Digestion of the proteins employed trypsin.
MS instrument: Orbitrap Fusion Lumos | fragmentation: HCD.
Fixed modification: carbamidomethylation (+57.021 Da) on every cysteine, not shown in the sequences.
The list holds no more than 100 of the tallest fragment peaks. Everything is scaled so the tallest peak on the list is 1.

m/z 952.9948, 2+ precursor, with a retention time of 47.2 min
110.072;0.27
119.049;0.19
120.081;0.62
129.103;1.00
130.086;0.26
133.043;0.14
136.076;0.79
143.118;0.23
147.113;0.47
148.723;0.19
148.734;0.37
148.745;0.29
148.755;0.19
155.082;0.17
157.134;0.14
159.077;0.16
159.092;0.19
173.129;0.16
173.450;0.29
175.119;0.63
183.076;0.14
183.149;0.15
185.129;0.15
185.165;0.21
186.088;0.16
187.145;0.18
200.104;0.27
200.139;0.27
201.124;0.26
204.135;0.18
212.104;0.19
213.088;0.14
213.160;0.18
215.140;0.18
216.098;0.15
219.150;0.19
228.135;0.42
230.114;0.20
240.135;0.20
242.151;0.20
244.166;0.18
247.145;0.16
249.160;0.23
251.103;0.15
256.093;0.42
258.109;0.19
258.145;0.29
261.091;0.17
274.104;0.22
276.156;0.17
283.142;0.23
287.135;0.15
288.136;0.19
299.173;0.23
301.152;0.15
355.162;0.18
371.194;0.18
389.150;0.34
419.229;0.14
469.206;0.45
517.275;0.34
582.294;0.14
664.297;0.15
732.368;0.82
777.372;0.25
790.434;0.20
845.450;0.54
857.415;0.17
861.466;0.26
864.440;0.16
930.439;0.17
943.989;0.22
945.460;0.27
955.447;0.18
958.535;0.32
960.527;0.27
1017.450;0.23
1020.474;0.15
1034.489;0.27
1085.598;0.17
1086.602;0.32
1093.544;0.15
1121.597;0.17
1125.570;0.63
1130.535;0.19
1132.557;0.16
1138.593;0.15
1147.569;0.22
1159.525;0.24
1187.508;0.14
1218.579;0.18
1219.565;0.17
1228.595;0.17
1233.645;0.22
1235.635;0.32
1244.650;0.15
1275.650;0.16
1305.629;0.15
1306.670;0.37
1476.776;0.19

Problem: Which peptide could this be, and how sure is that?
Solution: QATQGLANYIIAQNGQSK
Certainty: 98%

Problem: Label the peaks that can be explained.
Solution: 129.10 y1-H2O, 130.09 y1-NH3, 136.08 imm Y, 147.11 y1, 183.08 b2-NH3, 200.10 b2, 242.15 internal GLA, 283.14 b3-H2O, 287.14 internal TQG, 299.17 internal QGL, 301.15 b3, 419.23 y4, 469.21 b5-NH3, 582.29 b6-NH3, 732.37 y7, 845.45 y8, 930.44 b9-NH3, 943.99 p-H2O++, 958.54 y9, 1121.60 y10, 1235.64 y11, 1244.65 b12, 1306.67 y12, 1476.78 y14

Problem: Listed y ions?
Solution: y1, y4, y7, y8, y9, y10, y11, y12 and y14.

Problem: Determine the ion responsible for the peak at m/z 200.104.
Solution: mz=200.104; ion=b2; description=the first 2 residues (QA), charge 1+